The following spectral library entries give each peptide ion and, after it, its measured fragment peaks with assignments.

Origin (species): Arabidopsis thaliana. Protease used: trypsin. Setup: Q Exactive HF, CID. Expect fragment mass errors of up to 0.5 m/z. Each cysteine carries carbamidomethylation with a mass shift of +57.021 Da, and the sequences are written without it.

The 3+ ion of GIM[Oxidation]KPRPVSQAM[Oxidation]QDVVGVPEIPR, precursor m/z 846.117
385.42: 127 y3
588.75: 34
611.51: 480 y5
612.61: 56 y5 13C
616.18: 47
633.29: 65
644.08: 37
648.45: 48
665.73: 56
673.21: 70
705.52: 35
710.51: 60 y6
719.94: 46
738.19: 36
754.53: 47
767.67: 308 y7
768.70: 98 y7 13C
778.10: 64
786.93: 299
801.41: 90
804.42: 115
805.19: 84
806.09: 65
808.58: 41
810.33: 34
819.53: 108
821.94: 48
824.04: 39
825.24: 847
827.34: 135 y22+++ or b15-H2O++
828.54: 40
833.26: 70
835.00: 81
836.28: 223 b15++
837.25: 118
853.76: 55
866.71: 174 y8
867.71: 125 y8 13C
878.33: 35
882.07: 54
885.75: 143 b16++
886.49: 110
892.09: 41
914.61: 194
923.33: 77
932.00: 290
933.01: 40
934.58: 87
950.01: 53
963.86: 1000 b18++
965.68: 150 y9
966.93: 59
971.22: 43
998.98: 48
1012.70: 44
1021.23: 56
1046.21: 70 y19++
1046.85: 73
1076.84: 83 b20++
1080.98: 37
1099.14: 40
1133.57: 175 b21++
1158.79: 43
1182.01: 46
Chance of being right: 0.99

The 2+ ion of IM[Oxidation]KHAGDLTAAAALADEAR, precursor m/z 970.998
509.68: 64 b4-NH3
590.62: 63
597.69: 83 b5
606.70: 70
628.92: 63
656.53: 110 y6-H2O
769.57: 60 b7
776.97: 62 y16++
798.03: 80
816.85: 110 y8
819.34: 101
828.05: 67
836.59: 71
841.20: 101 y17++
862.79: 104
863.96: 109
869.71: 80 y9-H2O
882.85: 63 b8
887.57: 114 y9
892.90: 63
901.16: 73
906.59: 268
914.73: 151 y18++
916.61: 130
918.70: 107
921.80: 90
929.13: 133
930.15: 197
933.58: 126
936.77: 86
937.52: 100
939.23: 1000
943.25: 217
945.83: 69
950.10: 265
952.05: 226
952.84: 500
958.76: 625 y10
1015.76: 119
1090.42: 64
1133.12: 175
1154.84: 104 y12-H2O
1159.25: 88
1170.71: 87
1173.02: 63 y12
1186.27: 95
1196.56: 387 b12
1271.52: 102
1272.17: 76
1297.87: 59
1305.18: 81
1320.18: 77
1328.83: 185
1329.88: 234
1344.87: 193 y14
1372.77: 93
1381.28: 61
1416.09: 134 y15
1452.19: 73 b15
1502.90: 138
1553.10: 229 y16
1566.75: 219 b16
1584.70: 62
1767.81: 84
Chance of being right: 0.99

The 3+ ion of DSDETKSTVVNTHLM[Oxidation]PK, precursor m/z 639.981
208.24: 144
223.55: 58
276.30: 50
288.27: 122
371.85: 161 y6++
428.68: 69 y7++
466.55: 69
471.53: 77
475.27: 98
479.25: 90
481.50: 54
482.28: 141 b9++
483.36: 98
489.92: 55
519.04: 59
521.58: 56
536.53: 54
548.36: 107 b5
565.66: 57
569.87: 104
571.88: 120
577.28: 79
578.64: 100 y10++
595.38: 243
596.24: 173
601.93: 1000 y16+++
604.30: 62
607.33: 93
613.05: 190 y11-H2O++
618.11: 201
619.11: 395
622.28: 342 y11++
623.22: 140
628.41: 640
629.07: 81
630.64: 68
631.55: 240
686.42: 110
698.07: 69
699.52: 107
713.35: 78
715.62: 114
736.82: 63
742.78: 142
748.10: 86
750.65: 59
756.87: 88
783.97: 56
797.91: 99
805.88: 80
806.90: 87
820.27: 250
838.38: 122 y7-H2O or b15++
856.72: 96
863.04: 79
872.86: 69
895.61: 258
945.61: 98
946.68: 94
947.82: 57
1000.82: 52
1019.55: 55
1047.19: 50
1097.74: 125
Chance of being right: 0.95

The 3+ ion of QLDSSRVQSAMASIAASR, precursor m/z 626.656
196.24: 41
262.11: 61
333.32: 263 y3
339.21: 42
404.40: 571 y4
405.42: 46 y4 13C
418.15: 64
449.01: 51
483.30: 43
484.05: 39
492.51: 56 b9-H2O++
512.46: 46
517.47: 166 y5
518.82: 70
519.46: 266
528.14: 388 b10-H2O++
536.95: 109 b10++
538.13: 52
550.54: 136
568.77: 212
569.78: 55
593.66: 439 b11-H2O++
594.60: 42
602.57: 161 b11++
604.63: 453 y6
605.71: 42 y6 13C
607.30: 161
608.39: 238
609.27: 225
615.12: 824
616.67: 87
617.74: 137
620.95: 56 prec-H2O+++
663.51: 89
664.12: 131
671.69: 40
672.75: 255 b13-H2O++
675.66: 247 y7
676.58: 41 y7 13C
681.58: 97 b13++
718.06: 52 y14++
720.44: 415
721.15: 68
729.17: 385 b14-H2O++
733.62: 145
738.11: 121 b14++
739.11: 103
742.40: 42
761.75: 274 y15++
764.81: 302 b15-H2O++
765.68: 97
773.68: 250 b15++
800.26: 109 b16-H2O++
806.56: 145 y8
809.01: 141 b16++
810.19: 76
819.38: 1000 y16++
843.78: 55
852.37: 47
875.98: 46
897.51: 65 b8-NH3
964.66: 71 y10
1055.70: 163
1326.88: 43
Chance of being right: 0.99